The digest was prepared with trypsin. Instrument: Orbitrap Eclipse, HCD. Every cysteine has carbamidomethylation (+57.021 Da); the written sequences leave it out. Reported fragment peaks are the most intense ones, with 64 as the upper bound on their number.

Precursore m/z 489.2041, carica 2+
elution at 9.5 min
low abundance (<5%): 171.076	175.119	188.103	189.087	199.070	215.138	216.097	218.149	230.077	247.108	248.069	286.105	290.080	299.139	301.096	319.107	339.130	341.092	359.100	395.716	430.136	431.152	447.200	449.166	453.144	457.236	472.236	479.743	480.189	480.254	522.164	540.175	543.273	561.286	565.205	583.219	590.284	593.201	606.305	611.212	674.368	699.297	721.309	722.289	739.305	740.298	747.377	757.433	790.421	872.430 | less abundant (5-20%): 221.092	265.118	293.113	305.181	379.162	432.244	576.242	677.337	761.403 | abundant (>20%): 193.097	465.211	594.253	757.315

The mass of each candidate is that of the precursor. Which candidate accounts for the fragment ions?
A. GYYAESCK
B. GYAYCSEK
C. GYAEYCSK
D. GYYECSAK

Option D: GYYECSAK. Matched b and y fragment ions: 4 for A, 3 for B, 3 for C and 7 for D.

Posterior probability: 0.99
Interpreted peaks:
m/z 193.097: a(2)
m/z 218.149: y(2)
m/z 221.092: b(2)
m/z 248.069: internal-CS
m/z 265.118: internal-YE-CO
m/z 290.080: internal-EC
m/z 293.113: internal-YE
m/z 301.096: internal-CSA-H2O
m/z 305.181: y(3)
m/z 319.107: internal-CSA
m/z 379.162: y(6)++
m/z 447.200: y(4)-H2O
m/z 453.144: internal-YEC
m/z 465.211: y(4)
m/z 540.175: internal-YECS
m/z 576.242: y(5)-H2O
m/z 594.253: y(5)
m/z 739.305: y(6)-H2O
m/z 757.315: y(6)